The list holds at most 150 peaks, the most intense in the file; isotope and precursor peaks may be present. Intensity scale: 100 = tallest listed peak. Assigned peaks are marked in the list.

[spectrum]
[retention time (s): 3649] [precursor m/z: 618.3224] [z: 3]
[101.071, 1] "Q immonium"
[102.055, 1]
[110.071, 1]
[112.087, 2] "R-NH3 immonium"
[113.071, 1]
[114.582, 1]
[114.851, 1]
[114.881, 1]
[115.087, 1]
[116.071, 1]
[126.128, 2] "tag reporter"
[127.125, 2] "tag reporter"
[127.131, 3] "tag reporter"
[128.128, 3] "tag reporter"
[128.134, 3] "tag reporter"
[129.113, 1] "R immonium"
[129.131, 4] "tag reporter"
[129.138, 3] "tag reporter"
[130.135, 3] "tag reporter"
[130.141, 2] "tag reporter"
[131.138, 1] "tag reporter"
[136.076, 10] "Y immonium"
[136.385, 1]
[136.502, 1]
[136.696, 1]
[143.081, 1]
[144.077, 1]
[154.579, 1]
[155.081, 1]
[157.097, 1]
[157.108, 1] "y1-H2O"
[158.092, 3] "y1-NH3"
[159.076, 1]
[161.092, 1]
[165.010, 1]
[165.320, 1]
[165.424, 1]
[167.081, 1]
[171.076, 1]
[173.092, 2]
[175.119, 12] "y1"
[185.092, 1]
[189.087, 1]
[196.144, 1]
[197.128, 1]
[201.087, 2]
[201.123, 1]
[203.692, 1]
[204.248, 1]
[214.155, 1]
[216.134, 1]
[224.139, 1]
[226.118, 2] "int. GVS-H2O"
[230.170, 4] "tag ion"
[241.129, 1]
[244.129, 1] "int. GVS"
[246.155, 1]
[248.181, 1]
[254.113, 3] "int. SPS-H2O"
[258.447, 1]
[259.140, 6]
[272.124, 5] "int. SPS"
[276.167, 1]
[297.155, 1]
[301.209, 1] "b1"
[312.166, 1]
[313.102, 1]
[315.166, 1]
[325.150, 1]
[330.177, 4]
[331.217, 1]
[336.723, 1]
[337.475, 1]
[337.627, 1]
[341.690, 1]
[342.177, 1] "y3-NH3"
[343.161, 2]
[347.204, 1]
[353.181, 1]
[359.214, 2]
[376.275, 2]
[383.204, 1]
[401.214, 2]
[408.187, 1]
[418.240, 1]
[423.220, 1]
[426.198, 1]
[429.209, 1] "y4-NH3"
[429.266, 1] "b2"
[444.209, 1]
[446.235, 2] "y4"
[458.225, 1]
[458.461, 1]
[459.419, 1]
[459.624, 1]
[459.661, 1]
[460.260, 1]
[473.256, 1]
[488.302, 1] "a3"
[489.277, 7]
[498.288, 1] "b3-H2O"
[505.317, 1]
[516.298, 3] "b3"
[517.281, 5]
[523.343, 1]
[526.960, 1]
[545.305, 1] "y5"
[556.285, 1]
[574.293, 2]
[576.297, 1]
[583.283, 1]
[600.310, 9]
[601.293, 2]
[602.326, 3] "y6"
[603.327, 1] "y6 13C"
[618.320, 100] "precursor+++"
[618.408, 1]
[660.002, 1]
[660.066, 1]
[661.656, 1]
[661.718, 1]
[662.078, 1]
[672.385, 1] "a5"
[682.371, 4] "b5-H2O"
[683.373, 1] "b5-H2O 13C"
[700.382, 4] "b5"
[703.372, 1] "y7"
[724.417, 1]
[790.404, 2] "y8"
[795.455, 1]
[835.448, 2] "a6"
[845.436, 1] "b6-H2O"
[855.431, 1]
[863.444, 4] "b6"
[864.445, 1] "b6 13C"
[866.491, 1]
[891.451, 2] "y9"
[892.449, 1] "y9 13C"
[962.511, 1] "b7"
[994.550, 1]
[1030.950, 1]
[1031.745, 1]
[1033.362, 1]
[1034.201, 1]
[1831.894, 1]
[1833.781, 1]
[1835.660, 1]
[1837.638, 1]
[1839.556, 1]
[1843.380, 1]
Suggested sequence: [TMT6plex]-AQSPSYVTSTGVSPSR
How sure: 99%
Modifications: a TMT 6/10/11-plex tag on the N-terminus; Calculated mass: 1851.9529 Da; Share of listed intensity explained: 66%; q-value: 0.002; Organism: Mus musculus; Measured neutral mass: 1851.945 Da

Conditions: The biological source of the sample is Mus musculus. Conditions of this sample: material: primary lung fibroblasts; tmt channels: control, hypoosmotic, hyperosmotic, low temperature, high temperature (duplicates) mixed in one run. Cleaved with trypsin. MS2 spectra: HCD, acquired on Q Exactive.